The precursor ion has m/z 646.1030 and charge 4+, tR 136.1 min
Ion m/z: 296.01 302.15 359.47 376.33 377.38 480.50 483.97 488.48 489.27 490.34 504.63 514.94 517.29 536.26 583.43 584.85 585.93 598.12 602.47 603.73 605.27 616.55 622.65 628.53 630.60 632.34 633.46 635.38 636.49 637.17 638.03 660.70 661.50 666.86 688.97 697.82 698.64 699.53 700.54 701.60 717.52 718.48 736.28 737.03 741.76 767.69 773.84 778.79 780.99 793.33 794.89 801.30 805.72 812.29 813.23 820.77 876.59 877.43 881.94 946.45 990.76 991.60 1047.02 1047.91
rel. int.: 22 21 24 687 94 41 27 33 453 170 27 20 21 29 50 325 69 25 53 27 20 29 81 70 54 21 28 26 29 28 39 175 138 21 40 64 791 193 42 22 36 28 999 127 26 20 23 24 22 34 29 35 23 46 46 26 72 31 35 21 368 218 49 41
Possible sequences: {"[TMT6plex]-GDSFTHTPPLDPQELDILK[TMT6plex]": 0.99}
Modifications: a TMT 6/10/11-plex tag on the N-terminus and a TMT 6/10/11-plex tag on K19
Precursor error: -0.5 ppm
Backbone bonds with an ion: 4 of 18
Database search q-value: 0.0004
Species: Homo sapiens
Measured neutral mass: 2580.383 Da
Order not fixed by the main ion series: G1-S3, F4-L15
Fragment ions: 376.33: y1, 489.27: b3, 990.76: b16++, 490.34: b3 13C, 377.38: y1 13C, 602.47: y3, 717.52: y4

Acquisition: Species: Homo sapiens. The proteins had been digested by trypsin. Fragmentation: CID; instrument: Orbitrap Fusion. The fragment scans are low resolution (about ±0.5 m/z).